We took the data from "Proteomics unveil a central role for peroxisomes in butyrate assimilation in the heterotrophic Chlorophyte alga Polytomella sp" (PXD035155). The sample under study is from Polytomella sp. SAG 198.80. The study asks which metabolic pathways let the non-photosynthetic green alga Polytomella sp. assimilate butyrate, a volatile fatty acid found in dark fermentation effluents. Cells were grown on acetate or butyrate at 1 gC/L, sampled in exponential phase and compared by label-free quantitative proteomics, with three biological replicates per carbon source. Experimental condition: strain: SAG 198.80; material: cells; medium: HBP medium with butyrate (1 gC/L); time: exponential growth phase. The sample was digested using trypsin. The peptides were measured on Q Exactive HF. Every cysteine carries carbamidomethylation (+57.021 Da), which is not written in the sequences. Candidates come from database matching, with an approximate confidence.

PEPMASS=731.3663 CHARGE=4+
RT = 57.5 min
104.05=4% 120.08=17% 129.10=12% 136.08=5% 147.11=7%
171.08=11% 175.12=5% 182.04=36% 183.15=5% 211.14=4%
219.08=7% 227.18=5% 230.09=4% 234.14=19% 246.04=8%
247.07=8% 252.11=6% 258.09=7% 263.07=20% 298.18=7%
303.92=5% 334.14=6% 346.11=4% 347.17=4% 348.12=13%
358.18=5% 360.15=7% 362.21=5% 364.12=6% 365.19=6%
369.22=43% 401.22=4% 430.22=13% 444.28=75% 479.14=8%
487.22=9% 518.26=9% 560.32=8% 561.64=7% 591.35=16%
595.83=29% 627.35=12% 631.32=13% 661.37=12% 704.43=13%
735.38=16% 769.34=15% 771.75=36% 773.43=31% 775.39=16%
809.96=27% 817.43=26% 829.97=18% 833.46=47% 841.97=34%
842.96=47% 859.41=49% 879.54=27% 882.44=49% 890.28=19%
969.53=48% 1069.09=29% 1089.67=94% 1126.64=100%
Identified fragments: [(147.11, "y1"), (234.14, "y2"), (444.28, "y4"), (591.35, "y5"), (704.43, "y6"), (595.83, "y10^2"), (773.43, "y13^2"), (841.97, "y14^2"), (561.64, "y14^3"), (969.53, "y17^2"), (771.75, "y20^3"), (263.07, "b2"), (364.12, "b3"), (479.14, "b4"), (859.41, "b22^3"), (129.10, "y1-H2O"), (833.46, "y14-NH3^2"), (346.11, "b3-H2O"), (298.18, "int(PLS)"), (334.14, "int(DFA)"), (348.12, "int(TDM)"), (487.22, "int(PM(+15.99)IE)"), (104.05, "imm. M"), (120.08, "imm. F")]
Matches:
1. DM(+15.99)TDMLDFAALHNIKPM(+15.99)IELFPLSK [98%]
Modifications: oxidation on M2 and oxidation on M17 | Elemental formula: C131H208N30O39S3 | Calculated mass: 2921.4377 Da | Precursor mass error: -0.6 ppm | Share of listed intensity explained: 41% | Order taken from the database: D1-M2, L6-F8, A9-L11, N13-K15, P16-E19